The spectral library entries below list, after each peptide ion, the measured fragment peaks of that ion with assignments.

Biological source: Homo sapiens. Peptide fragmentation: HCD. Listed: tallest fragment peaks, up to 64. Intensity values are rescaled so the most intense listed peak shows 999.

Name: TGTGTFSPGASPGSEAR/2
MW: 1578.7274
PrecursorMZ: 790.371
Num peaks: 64
101.071 33
102.055 29 Imm-E
110.071 65
120.081 81 Imm-F
129.102 151
130.087 37
136.076 37
147.113 79
159.076 101 b2
173.128 72
175.119 90 y1
178.054 34
183.113 29
201.124 35
216.099 32 internal-GTG
218.151 30
242.113 80 b3-H2O
246.156 89 y2
260.123 59 b3
288.136 33
299.136 50 b4-H2O
317.147 37 b4
382.171 86
400.182 133 b5-H2O
418.197 31 b5
452.182 36
459.210 30
464.727 92 y10++
469.203 30
470.332 77
502.234 32
505.736 49
508.245 38 y11++
508.760 31
529.243 88
547.250 107 b6-H2O
548.248 115
572.249 36
598.258 79
599.272 41 y6-NH3
616.299 257 y6
626.307 31
634.284 112 b7-H2O
652.304 31
683.324 52
685.309 51
703.336 140 y7
758.383 35
759.365 41
772.416 46
774.377 59 y8
781.368 36 parent-H2O++
782.893 47
783.384 42
831.394 109 y9
897.384 40
910.425 31
928.447 999 y10
997.463 30 y11-H2O
1015.481 416 y11
1123.559 29
1162.546 181 y12
1263.602 54 y13
1320.614 32 y14
Reliability: very strong

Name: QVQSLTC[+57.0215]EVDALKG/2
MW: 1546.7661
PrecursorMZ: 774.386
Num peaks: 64
120.081 92
129.065 89
130.086 147
136.075 89
141.101 116
155.118 90
169.097 104
182.128 287
183.112 631 internal-SL-H2O
186.123 97 y2-H2O
187.107 125 y2-NH3
198.087 162 internal-QS-H2O
200.139 960 a2
201.123 90 internal-SL
204.134 571 y2
210.123 305 b2-H2O
211.107 247 b2-NH3
216.098 107 internal-QS
228.134 498 b2
243.134 149
252.201 118
258.087 106
262.084 96 internal-TC[+57.0215]
272.123 137
286.139 575 internal-VDA
311.172 129
317.218 335 y3
338.180 239 b3-H2O
339.165 506 b3-NH3
356.188 119 b3
357.212 366
384.117 108
385.207 226
388.254 409 y4
408.187 636
412.111 198
425.213 117 b4-H2O
426.196 235 b4-NH3
464.279 283
470.167 101
503.282 450 y5
504.261 151
521.272 114
538.297 105 b5-H2O
602.349 242 y6
640.326 103 b6-NH3
651.822 198 y12-H2O++
676.257 98
721.363 558
731.393 214 y7
765.384 504 parent-H2O++
832.398 190
891.423 448 y8
992.469 999 y9
1007.507 231
1049.536 364
1105.555 292 y10
1142.511 150 b10-H2O
1162.625 133
1163.627 168
1192.586 603 y11
1213.548 136 b11-H2O
1303.619 261 y12-NH3
1320.647 269 y12
Reliability: very strong

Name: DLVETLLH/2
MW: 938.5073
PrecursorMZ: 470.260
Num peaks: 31
110.072 62 Imm-H
120.081 17
141.102 17
156.065 17
156.077 286 y1
156.102 14
183.113 84
201.124 999 a2
215.140 14 internal-TL
229.119 559 b2
269.161 102 y2
282.181 25
326.171 22 internal-ETL-H2O
328.187 48 b3
344.182 48 internal-ETL
382.244 15 y3
389.517 10
443.253 18 internal-LVET
457.268 16 internal-ETLL
483.293 174 y4
535.347 11
538.326 19
556.336 48
576.315 21
594.325 137 y5-H2O
612.336 270 y5
654.234 15
693.394 17 y6-H2O
711.405 305 y6
746.244 13
869.397 12
Reliability: very strong

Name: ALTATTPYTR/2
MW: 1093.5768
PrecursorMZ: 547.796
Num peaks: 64
101.071 37
110.072 39
120.081 43
129.103 120
130.087 67
136.076 39 Imm-Y
143.118 45
145.097 211 internal-TA-CO
147.113 61
155.082 52 internal-TA-H2O
157.134 999 a2
158.093 22 y1-NH3
173.092 190 internal-TA
175.120 248 y1
185.092 72 internal-TT-H2O
185.129 505 b2
187.144 41 internal-LT-CO
197.129 40 internal-LT-H2O
203.102 23 internal-TT
215.138 55 internal-LT
222.090 46
226.119 22
228.135 37
233.130 38 internal-PY-CO
240.171 53
241.154 38
246.156 47
256.130 100
259.141 47 y2-NH3
261.123 47 internal-PY
268.165 277 b3-H2O
268.645 80
276.167 22 y2
286.178 157 b3
311.208 124
338.674 36
339.206 88 b4-H2O
351.683 62
357.177 46
362.173 43 internal-TPY
396.207 35 y7-H2O++
437.725 22
446.733 77 y8-H2O++
473.226 178
514.731 23
515.235 42
519.257 139 y4-NH3
530.283 50
536.283 679 y4
538.788 22 parent-H2O++
593.303 78
619.320 22 y5-H2O
620.308 22 y5-NH3
637.332 322 y5
694.351 63
702.355 46
738.378 787 y6
791.407 46 y7-H2O
809.415 482 y7
866.432 91
892.460 93 y8-H2O
893.453 23
910.464 769 y8
920.440 88
Reliability: very strong